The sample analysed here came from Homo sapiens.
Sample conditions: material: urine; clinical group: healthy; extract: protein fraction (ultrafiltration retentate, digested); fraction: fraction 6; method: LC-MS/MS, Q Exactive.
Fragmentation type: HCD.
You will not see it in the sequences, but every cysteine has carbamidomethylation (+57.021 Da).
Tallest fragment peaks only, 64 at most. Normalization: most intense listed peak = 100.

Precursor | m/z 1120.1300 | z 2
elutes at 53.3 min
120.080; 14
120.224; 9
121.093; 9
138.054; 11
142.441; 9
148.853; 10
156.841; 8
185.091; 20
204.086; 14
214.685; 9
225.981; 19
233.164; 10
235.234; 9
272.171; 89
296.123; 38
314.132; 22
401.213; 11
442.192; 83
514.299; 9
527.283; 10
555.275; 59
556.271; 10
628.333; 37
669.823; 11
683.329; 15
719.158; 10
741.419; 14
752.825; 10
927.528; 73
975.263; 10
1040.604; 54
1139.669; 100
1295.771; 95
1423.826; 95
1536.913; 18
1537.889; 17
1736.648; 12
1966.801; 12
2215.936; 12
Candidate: FLPSEQIQGVVISVINLEPR picked at isotope +1 [probable]
Calculated monoisotopic mass: 2237.2420 Da; Explained intensity: 79%; Species: Homo sapiens; Neutral mass: 2238.245 Da (M+1 peak)
Matched peaks: y2 +PR = 272.171, y3 +E = 401.213, y4 +L = 514.299, y5 +N = 628.333, y6 +I = 741.419, y8 +SV = 927.528, y9 +I = 1040.604, y10 +V = 1139.669, y12 +GV = 1295.771, y13 +Q = 1423.826, y14 +I = 1536.913, b5-H2O = 556.271, a2 = 233.164, int(PS) = 185.091, int(PSE-H2O) = 296.123, int(PSE) = 314.132, int(PSEQ) = 442.192, int(PSEQI) = 555.275, F immonium = 120.080